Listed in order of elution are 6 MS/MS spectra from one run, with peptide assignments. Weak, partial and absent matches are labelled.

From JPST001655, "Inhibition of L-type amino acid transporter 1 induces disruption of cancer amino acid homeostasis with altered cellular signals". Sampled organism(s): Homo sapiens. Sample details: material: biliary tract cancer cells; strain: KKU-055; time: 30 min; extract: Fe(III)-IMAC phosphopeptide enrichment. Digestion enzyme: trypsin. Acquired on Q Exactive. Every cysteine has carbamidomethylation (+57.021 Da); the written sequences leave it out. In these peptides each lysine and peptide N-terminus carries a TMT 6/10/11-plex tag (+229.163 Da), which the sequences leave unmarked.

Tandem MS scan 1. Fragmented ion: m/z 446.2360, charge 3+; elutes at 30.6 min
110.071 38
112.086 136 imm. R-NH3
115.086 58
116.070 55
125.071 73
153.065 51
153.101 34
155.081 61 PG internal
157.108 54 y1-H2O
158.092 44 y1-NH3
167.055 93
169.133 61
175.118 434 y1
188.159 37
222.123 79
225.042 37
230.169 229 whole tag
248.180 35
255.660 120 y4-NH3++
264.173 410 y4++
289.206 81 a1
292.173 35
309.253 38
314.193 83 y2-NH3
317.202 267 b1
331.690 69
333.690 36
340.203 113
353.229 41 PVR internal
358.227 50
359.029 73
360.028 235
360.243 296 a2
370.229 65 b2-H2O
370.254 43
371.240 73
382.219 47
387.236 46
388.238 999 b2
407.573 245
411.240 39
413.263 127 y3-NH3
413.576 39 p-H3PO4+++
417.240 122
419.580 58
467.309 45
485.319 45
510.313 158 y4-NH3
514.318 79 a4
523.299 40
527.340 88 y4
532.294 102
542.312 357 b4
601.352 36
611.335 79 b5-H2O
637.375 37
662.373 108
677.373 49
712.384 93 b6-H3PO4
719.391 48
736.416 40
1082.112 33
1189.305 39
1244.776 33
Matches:
  SAPGST[Phospho]PVRR (80%)
  SAPGS[Phospho]TPVRR (20%)
The fragments leave the site open.
Measured neutral mass: 1335.686 Da

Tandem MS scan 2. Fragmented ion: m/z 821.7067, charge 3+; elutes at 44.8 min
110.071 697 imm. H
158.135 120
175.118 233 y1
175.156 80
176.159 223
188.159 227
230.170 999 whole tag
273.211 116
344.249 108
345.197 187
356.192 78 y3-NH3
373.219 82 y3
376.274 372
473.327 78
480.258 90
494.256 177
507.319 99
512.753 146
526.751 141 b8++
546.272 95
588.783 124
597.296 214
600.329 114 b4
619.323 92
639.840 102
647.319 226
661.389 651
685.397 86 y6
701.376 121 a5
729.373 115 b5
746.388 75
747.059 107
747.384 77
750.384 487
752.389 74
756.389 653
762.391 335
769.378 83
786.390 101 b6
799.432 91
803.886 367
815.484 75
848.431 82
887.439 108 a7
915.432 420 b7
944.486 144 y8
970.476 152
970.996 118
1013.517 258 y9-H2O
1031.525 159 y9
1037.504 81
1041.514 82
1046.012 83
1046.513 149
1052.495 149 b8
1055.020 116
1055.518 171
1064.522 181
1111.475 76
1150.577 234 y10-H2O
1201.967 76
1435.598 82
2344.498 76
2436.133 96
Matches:
  GQGQEGEHY[Phospho]HSCVQLAPTR (50%)
  GQGQEGEHYHS[Phospho]CVQLAPTR (50%)
The fragments leave the site open.
Measured neutral mass: 2462.098 Da

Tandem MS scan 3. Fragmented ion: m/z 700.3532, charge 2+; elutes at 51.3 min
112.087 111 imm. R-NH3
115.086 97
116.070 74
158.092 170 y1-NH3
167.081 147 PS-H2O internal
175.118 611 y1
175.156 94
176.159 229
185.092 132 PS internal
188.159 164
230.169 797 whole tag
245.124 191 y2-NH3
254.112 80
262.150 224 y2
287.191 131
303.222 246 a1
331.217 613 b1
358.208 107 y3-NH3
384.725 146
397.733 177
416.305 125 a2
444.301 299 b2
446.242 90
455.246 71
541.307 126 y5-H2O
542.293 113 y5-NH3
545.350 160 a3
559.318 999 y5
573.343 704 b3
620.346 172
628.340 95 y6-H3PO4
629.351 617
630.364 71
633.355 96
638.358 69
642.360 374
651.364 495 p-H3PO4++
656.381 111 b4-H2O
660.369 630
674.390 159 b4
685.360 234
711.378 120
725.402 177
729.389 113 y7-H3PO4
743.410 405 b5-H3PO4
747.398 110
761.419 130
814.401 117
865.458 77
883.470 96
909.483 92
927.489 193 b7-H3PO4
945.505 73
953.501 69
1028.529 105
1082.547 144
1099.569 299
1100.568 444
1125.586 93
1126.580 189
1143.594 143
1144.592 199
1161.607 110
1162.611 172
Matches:
  TIETS[Phospho]PSLSR (95%)
Modified residues: phosphorylation on S5
Measured neutral mass: 1398.692 Da

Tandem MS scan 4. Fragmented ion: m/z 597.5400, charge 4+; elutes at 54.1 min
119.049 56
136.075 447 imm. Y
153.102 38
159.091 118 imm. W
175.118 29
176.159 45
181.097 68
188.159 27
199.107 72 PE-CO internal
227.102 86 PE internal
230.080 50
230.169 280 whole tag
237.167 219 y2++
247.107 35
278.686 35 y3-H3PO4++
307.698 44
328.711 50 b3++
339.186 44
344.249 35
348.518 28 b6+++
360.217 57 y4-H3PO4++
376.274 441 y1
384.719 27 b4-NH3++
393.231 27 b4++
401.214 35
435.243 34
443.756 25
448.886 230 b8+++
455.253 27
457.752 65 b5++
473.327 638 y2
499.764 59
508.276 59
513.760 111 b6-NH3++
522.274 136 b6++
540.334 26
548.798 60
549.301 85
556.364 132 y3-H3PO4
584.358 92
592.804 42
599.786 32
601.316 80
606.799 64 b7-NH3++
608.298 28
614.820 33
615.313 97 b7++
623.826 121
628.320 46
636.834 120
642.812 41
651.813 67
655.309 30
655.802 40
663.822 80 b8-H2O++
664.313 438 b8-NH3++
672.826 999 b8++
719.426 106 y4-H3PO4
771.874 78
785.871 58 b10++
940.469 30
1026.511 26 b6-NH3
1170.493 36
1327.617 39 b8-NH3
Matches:
  RNREEEWDPEYT[Phospho]PK (99%)
Modified residues: phosphorylation on T12
Measured neutral mass: 2386.131 Da

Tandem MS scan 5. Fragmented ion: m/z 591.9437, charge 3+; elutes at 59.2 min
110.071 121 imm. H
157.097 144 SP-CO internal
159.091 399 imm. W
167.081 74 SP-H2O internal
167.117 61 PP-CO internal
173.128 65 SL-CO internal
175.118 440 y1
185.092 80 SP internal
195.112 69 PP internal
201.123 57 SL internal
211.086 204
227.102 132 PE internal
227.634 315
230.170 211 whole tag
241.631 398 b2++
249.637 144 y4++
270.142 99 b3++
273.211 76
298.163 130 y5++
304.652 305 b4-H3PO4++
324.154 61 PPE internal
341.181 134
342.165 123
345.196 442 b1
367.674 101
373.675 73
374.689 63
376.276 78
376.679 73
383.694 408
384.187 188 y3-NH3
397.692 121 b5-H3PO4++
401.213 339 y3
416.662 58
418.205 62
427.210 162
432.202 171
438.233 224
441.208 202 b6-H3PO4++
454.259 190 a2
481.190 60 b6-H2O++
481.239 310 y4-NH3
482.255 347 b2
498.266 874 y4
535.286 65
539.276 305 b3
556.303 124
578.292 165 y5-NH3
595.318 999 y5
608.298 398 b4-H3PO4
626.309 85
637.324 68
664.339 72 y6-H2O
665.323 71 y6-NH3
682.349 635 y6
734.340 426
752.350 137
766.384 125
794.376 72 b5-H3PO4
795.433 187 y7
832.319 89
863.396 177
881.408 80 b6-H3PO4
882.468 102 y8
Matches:
  DHGS[Phospho]WSLSPPPER (95%)
Modified residues: phosphorylation on S4
Measured neutral mass: 1772.809 Da

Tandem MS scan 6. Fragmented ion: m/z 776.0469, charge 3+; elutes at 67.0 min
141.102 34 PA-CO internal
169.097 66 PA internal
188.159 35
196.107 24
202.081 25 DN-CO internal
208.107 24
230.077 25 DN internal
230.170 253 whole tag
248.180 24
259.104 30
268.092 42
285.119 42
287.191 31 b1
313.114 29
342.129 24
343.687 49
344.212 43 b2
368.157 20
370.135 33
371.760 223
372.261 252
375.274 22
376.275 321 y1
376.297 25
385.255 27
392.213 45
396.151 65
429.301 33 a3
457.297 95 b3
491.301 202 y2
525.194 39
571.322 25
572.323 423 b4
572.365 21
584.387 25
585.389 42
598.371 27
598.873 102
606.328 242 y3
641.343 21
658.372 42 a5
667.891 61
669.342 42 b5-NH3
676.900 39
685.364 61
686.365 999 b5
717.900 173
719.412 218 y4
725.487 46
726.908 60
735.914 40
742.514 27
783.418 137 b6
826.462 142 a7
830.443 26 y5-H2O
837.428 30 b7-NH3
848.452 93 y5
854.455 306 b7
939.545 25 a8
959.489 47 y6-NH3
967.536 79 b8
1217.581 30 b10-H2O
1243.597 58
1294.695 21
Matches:
  GGIDNPAIT[Phospho]SDQELDDK (50%)
  GGIDNPAITS[Phospho]DQELDDK (45%)
The fragments leave the site open.
Measured neutral mass: 2325.119 Da